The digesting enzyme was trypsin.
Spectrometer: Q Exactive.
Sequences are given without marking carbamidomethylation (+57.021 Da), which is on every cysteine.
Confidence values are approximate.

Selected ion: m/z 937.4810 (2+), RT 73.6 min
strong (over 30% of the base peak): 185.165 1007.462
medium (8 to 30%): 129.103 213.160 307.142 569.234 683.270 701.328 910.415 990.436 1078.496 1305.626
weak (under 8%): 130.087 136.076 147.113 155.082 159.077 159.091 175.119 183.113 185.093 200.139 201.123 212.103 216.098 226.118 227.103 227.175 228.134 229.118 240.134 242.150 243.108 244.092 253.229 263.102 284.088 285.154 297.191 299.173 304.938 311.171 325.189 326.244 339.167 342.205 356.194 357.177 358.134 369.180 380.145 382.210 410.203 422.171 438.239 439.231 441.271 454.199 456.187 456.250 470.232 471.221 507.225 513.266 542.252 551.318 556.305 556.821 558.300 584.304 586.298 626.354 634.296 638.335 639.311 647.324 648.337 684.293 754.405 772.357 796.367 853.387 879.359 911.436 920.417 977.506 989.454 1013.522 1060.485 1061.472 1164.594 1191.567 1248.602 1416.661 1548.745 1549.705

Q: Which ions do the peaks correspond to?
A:
- 147.113: y1+
- 307.142: y2+
- 422.171: y3+
- 569.234: y4+
- 796.367: y6+
- 853.387: y7+
- 910.415: y8+
- 1007.462: y9+
- 1078.496: y10+
- 1248.602: y12+
- 1305.626: y13+
- 213.160: b2+
- 326.244: b3+
- 441.271: b4+
- 626.354: b6+
- 129.103: y1-H2O+
- 130.087: y1-NH3+
- 989.454: y9-H2O+
- 990.436: y9-NH3+
- 1060.485: y10-H2O+
- 1061.472: y10-NH3+
- 1416.661: y14-NH3+
- 551.318: b5-H2O+
- 185.165: a2+
- 155.082: int. PG
- 200.139: int. LN-CO
- 201.123: int. LD-CO
- 212.103: int. PGG
- 216.098: int. DQ-CO
- 226.118: int. APG
- 227.175: int. IL
- 228.134: int. LN
- 229.118: int. LD
- 242.150: int. GLA
- 243.108: int. QGG
- 244.092: int. DQ
- 263.102: int. FD
- 285.154: int. GLN
- 299.173: int. GGLA
- 325.189: int. PGGL
- 342.205: int. ILD
- 356.194: int. QGGL
- 357.177: int. LDQ
- 358.134: int. DQGG
- 439.231: int. PGGLN
- 586.298: int. PGGLNF

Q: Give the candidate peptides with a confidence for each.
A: VILDQGGLAPGGLNFDCK
Estimated confidence: 99%

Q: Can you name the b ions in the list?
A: b2, b3, b4 and b6.

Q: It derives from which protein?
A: Xylose isomerase (DPMN_174955, A0A9D4E6C1), residues 90 to 107.